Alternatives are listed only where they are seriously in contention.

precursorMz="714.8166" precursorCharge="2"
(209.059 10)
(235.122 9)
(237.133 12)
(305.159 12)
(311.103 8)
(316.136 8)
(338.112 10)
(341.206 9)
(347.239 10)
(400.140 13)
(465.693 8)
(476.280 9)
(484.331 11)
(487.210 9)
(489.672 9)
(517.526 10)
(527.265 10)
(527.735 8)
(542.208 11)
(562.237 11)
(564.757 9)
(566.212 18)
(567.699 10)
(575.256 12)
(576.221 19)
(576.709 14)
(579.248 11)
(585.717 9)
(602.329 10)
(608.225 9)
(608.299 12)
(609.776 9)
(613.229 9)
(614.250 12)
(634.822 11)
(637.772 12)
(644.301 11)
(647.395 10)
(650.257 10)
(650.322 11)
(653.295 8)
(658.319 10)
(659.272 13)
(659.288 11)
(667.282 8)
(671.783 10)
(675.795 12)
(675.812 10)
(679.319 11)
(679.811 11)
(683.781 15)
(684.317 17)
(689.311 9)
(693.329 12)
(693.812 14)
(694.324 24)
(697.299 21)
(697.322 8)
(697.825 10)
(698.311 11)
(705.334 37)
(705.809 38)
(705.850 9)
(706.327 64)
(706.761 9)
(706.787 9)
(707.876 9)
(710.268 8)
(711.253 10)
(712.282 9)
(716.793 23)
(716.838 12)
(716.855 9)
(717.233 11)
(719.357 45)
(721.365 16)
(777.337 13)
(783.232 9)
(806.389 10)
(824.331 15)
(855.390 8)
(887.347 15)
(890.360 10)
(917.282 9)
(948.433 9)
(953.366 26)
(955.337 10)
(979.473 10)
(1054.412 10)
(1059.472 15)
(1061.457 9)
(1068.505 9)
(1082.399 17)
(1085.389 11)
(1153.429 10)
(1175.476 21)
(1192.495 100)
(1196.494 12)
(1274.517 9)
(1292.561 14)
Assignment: HVDENDNEESLK [confident]
Precursor error: +1.5 ppm
Explained intensity: 28%
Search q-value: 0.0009
Source protein: AIG1-type G domain-containing protein (XAT740_LOCUS28571, A0A815DAV9)
Location: 392-403
Neutral mass: 1427.619 Da
Order taken from the database: H1-V2, D3-E4, N5-D6, S10-K12
Peak annotations: 476.280 y4 | 719.357 y6 | 948.433 y8 | 1192.495 y10 | 237.133 b2 | 710.268 b6 | 824.331 b7 | 953.366 b8 | 1082.399 b9 | 1059.472 y9-H2O | 1175.476 y10-NH3 | 1274.517 y11-NH3 | 637.772 y11-NH3++ | 576.221 b10-H2O++ | 576.709 b10-NH3++ | 1054.412 a9 | 705.809 p-H2O++

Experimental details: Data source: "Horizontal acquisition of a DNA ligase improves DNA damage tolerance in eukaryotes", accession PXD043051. The sample is from Adineta vaga. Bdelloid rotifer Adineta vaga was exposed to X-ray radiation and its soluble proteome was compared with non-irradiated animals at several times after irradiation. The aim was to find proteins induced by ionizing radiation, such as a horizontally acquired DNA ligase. The sample: material: whole animal soluble protein extract. Digestion of the proteins employed trypsin. Measured on timsTOF Pro.